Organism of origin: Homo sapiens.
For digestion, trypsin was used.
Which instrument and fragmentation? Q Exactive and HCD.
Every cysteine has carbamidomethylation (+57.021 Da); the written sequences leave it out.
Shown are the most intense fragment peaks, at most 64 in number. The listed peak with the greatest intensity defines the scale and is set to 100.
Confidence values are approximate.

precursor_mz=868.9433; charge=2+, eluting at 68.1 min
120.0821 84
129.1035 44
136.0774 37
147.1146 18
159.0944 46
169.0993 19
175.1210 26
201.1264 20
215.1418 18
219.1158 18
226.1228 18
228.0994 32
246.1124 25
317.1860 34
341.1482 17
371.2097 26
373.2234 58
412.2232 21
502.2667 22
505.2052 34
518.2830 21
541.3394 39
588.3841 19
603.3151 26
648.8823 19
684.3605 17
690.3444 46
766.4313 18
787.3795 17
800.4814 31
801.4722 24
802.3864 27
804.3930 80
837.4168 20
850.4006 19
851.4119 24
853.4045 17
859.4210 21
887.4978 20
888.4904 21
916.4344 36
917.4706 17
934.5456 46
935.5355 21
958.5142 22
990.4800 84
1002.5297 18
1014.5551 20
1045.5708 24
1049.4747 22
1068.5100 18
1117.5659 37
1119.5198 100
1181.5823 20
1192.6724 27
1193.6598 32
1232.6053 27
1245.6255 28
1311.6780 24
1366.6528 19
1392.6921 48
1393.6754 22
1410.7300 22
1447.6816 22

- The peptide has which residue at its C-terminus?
  Lysine [K].

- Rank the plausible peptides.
  STGVFQDEELLFSHK
Posterior probability: 99%

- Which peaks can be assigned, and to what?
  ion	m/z
imm. F	120.0821
y1-H2O	129.1035
y1	147.1146
b3-H2O	228.0994
b3	246.1124
y3	371.2097
y4	518.2830
b14-NH3++	787.3795
y8	1002.5297
y9	1117.5659
y10	1245.6255
b12	1366.6528
y11	1392.6921